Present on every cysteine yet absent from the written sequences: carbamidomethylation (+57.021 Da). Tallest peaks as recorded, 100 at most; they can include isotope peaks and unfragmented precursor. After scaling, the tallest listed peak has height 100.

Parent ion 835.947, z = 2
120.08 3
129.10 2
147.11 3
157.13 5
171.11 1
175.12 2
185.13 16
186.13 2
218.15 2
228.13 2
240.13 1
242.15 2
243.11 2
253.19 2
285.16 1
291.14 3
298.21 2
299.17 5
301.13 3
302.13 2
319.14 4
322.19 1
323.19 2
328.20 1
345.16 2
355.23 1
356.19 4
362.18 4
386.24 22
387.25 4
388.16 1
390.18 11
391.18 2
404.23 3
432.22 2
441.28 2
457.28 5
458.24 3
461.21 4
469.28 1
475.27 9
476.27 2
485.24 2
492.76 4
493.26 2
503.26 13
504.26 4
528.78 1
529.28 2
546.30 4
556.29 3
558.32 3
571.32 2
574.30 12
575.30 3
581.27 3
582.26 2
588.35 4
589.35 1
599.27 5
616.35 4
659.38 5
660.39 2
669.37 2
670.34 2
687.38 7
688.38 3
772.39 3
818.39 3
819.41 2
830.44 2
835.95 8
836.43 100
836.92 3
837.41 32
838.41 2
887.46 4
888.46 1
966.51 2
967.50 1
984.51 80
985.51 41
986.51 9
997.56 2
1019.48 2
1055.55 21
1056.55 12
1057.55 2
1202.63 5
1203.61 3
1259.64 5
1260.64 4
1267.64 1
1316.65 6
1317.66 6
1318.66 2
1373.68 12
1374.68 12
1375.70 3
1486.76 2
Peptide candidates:
1. IAIGGGFAPGGNTTAPAAK (99%)
Modifications: none
Explained intensity: 54%
Bond coverage: 14 of 18
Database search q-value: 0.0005
Protein's organism: Rhizobium johnstonii
Termini: one end was not made by the enzyme
Matched peaks:
120.08  imm(F)
129.10  y1-H2O
147.11  y1
157.13  a2
171.11  internal IG
185.13  b2
186.13  b2 isotope
218.15  y2
228.13  internal IGG
240.13  internal APA
242.15  internal AIG
285.16  internal IGGG
298.21  b3
299.17  internal AIGG
319.14  internal GGGF
355.23  b4
386.24  y4
441.28  a6
457.28  y5
469.28  b6
492.76  y11 2+
493.26  y11 2+ isotope
558.32  y6
588.35  a7
589.35  a7 isotope
616.35  b7
669.37  b8-H2O
687.38  b8
688.38  b8 isotope
830.44  y9
835.95  parent 2+
887.46  y10
966.51  y11-H2O
984.51  y11
985.51  y11 isotope
986.51  y11 2nd isotope
1055.55  y12
1056.55  y12 isotope
1057.55  y12 2nd isotope
1202.63  y13
1259.64  y14
1260.64  y14 isotope
1267.64  b15-H2O
1316.65  y15
1317.66  y15 isotope
1318.66  y15 2nd isotope
1373.68  y16
1374.68  y16 isotope
1486.76  y17

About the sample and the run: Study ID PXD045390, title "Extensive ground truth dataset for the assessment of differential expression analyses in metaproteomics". The sample was digested using trypsin. Spectra were acquired by HCD fragmentation; the instrument was Orbitrap Exploris 480.